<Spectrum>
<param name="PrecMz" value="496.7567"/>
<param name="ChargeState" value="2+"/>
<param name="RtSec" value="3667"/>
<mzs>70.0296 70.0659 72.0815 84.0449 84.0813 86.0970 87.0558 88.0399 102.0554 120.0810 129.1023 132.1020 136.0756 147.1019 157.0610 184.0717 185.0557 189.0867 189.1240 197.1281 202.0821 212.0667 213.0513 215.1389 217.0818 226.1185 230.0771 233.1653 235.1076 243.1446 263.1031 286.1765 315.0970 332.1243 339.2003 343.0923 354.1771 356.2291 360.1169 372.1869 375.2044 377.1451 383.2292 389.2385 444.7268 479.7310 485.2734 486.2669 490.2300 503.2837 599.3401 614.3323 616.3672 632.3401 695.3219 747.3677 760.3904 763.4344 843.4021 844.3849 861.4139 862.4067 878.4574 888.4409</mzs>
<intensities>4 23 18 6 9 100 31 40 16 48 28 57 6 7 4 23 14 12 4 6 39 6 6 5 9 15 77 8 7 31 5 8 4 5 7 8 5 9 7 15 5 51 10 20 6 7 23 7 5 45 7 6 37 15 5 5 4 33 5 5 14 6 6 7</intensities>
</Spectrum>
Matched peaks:
y(1) +L: 132.1020
y(3) +KE: 389.2385
y(4) +N: 503.2837
y(5) +I: 616.3672
y(6) +F: 763.4344
y(7) +D: 878.4574
b(2) +ND: 230.0771
b(3) +F: 377.1451
b(4) +I: 490.2300
b(7) +NKE: 861.4139
y(4)-18: 485.2734
y(5)-17: 599.3401
b(2)-18: 212.0667
b(2)-17: 213.0513
b(3)-17: 360.1169
b(7)-18: 843.4021
b(7)-17: 844.3849
a(1): 87.0558
a(2): 202.0821
DF-28 internal: 235.1076
NK internal: 243.1446
DF internal: 263.1031
NKE-18 internal: 354.1771
INK internal: 356.2291
NKE internal: 372.1869
FIN internal: 375.2044
imm. E-18: 84.0449
imm. K-17: 84.0813
imm. L/I: 86.0970
imm. D: 88.0399
imm. E: 102.0554
imm. F: 120.0810
Suggested sequence: NDFINKEL
Match probability: 99%
PTMs: none
Molecular formula: C44H69N11O15
Calculated monoisotopic mass: 991.4975 Da
Error: +1.4 ppm
Share of listed intensity explained: 72%
Order not shown by the fragments: K6-E7

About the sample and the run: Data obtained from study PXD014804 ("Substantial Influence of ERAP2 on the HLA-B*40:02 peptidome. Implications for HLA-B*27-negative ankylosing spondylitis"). The sample was sourced from Homo sapiens. Experimental condition: strain: HMy2.C1R transfected with HLA-B*40:02; material: B lymphoblastoid cells; extract: HLA class I-bound peptides (W6/32 immunoaffinity, acid elution). Protease digestion: not performed. Instrument: Q Exactive; fragmentation: HCD.